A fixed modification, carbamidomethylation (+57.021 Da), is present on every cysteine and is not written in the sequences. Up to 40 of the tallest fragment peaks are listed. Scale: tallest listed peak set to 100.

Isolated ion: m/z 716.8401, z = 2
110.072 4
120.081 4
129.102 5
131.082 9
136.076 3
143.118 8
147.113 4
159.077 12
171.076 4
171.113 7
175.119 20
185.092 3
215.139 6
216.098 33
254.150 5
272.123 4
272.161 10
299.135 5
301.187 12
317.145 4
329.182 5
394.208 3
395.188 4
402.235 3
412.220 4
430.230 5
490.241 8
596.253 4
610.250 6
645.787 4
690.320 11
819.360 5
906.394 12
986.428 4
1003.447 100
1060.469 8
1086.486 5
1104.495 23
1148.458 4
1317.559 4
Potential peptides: {"SAGLTPSEAEWER": 0.99}
Monoisotopic mass: 1431.6630 Da | Mass error: +1.8 ppm | Intensity explained: 81% | Cleavages seen: 9 of 12 | Order not shown by the fragments: S1-A2, A9-E10, W11-E12
Peaks accounted for: {"131.082": "a_2", "143.118": "int(GL-CO)", "159.077": "b_2", "171.113": "int(GL)", "175.119": "y_1", "185.092": "int(PS)", "215.139": "int(LT)", "216.098": "b_3", "254.150": "int(GLT-H2O)", "272.161": "int(GLT)", "301.187": "a_4", "329.182": "b_4", "402.235": "a_5", "412.220": "b_5-H2O", "430.230": "b_5", "490.241": "y_3", "690.320": "y_5", "819.360": "y_6", "906.394": "y_7", "986.428": "y_8-NH3", "1003.447": "y_8", "1086.486": "y_9-H2O", "1104.495": "y_9"}

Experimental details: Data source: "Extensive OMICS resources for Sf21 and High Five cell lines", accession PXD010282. Species in the dataset: Spodoptera frugiperda and Trichoplusia ni. The sample: strain: Sf21; material: cells; extract: tryptic peptides, high pH reversed-phase prefractionated; method: MaxQuant Andromeda peak list, HCD FTMS. Proteins were subjected to digestion with trypsin. These are deconvoluted peaks, so an ion of higher charge, the precursor included, can appear at its 1+ m/z.